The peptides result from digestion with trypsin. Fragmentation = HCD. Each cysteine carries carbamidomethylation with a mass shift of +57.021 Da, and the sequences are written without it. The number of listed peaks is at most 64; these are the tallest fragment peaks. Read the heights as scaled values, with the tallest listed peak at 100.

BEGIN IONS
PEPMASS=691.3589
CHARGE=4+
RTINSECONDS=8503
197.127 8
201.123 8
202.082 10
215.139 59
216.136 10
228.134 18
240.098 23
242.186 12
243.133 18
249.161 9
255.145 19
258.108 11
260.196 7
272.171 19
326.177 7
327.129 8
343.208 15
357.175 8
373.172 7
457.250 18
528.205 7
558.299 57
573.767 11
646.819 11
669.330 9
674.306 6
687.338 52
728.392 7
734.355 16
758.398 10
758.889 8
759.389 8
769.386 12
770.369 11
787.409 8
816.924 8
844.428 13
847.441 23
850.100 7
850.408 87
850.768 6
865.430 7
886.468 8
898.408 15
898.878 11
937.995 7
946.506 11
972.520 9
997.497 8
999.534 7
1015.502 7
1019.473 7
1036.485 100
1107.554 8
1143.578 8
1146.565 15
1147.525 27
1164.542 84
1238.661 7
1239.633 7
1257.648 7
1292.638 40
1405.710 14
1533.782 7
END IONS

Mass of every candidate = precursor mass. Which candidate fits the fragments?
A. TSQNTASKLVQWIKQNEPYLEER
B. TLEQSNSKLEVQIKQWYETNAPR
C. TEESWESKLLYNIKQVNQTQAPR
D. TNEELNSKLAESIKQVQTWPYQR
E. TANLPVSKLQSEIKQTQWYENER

The answer is B.

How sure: 0.99
Matched peaks: 197.127 (b2-H2O), 202.082 (internal SN), 215.139 (b2), 216.136 (internal SK), 228.134 (internal VQ), 240.098 (internal EQ-H2O), 242.186 (internal KL), 243.133 (internal LE), 255.145 (y2-NH3), 258.108 (internal EQ), 272.171 (y2), 343.208 (y3), 357.175 (internal EVQ), 457.250 (y4), 558.299 (y5), 573.767 (y9-H2O++), 646.819 (y10++), 669.330 (y6-H2O), 687.338 (y6), 758.398 (y12-H2O++), 758.889 (y12-NH3++), 759.389 (y12-NH3++ 13C), 769.386 (b19+++), 816.924 (y13++), 850.100 (y21+++), 850.408 (y7), 937.995 (y15++), 1036.485 (y8), 1147.525 (y9-NH3), 1164.542 (y9), 1292.638 (y10), 1405.710 (y11), 1533.782 (y12)